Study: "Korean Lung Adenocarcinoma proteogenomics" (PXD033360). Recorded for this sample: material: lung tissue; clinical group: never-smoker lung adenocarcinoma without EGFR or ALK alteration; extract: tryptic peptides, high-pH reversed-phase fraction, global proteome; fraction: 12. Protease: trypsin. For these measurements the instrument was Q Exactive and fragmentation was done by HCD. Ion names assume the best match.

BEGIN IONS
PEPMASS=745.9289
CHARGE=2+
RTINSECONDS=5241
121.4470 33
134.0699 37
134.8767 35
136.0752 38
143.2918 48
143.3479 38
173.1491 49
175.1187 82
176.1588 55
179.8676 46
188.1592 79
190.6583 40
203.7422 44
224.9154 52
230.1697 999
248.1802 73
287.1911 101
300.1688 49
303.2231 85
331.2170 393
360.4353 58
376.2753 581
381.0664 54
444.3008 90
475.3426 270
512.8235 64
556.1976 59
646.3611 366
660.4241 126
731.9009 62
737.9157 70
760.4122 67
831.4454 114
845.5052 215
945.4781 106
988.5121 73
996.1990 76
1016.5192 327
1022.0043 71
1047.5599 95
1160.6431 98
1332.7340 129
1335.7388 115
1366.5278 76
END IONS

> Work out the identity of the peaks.
m/z 230.1697: intact tag
m/z 303.2231: a1
m/z 331.2170: b1
m/z 376.2753: y1
m/z 444.3008: b2
m/z 475.3426: y2
m/z 646.3611: b4
m/z 660.4241: y4
m/z 831.4454: b6
m/z 845.5052: y6
m/z 945.4781: b7
m/z 1016.5192: b8
m/z 1047.5599: y8
m/z 1160.6431: y9

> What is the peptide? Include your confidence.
{"(tmt)-TISDNANAVK(tmt)": 0.99}

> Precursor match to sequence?
We calculate m/z 745.9326, so the error is -4.9 ppm.

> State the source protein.
Protein 4.1 (EPB41, P11171), residues 738 to 747.

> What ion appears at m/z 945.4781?
For m/z 945.4781, the assignment is b7: the first 7 residues (TISDNAN), charge 1+.

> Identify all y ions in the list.
y1, y2, y4, y6, y8 and y9.